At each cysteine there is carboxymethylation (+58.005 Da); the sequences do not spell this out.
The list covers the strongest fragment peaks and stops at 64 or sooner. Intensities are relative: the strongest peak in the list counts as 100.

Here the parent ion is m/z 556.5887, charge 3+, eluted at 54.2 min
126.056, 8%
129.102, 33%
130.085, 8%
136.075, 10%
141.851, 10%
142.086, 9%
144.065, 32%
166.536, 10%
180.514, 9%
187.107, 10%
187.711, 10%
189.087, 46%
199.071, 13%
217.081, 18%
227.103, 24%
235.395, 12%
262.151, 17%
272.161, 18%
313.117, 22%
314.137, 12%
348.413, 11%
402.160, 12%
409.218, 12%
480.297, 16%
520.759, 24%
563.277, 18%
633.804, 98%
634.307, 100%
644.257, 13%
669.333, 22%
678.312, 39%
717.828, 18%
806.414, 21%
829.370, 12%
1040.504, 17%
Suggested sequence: DTNAPESFKDTAESR [very strong, 99%]
Formula: C68H106N20O29 | Theoretical neutral mass: 1666.7435 Da | Intensity explained: 68% | Bond coverage: 8 of 14 | Precursor neutral mass: 1666.744 Da | Residues whose order the peaks leave open: D1-T2, P5-E6, S7-F8, T11-E13, S14-R15
Annotation: 189.087 is a2, 199.071 is b2-H2O, 217.081 is b2, 227.103 is internal PE, 262.151 is y2, 313.117 is b3-H2O, 314.137 is internal PES, 402.160 is b4, 520.759 is y9 2+, 563.277 is y5, 633.804 is y11 2+, 634.307 is y11 2+ isotope, 669.333 is y12 2+, 678.312 is y6, 717.828 is y13-NH3 2+, 806.414 is y7, 1040.504 is y9

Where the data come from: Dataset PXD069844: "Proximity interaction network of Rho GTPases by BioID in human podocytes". The sample derives from Homo sapiens. Recorded for this sample: material: immortalized podocytes, streptavidin pulldown. The proteins had been digested by trypsin. Instrument | Orbitrap Fusion.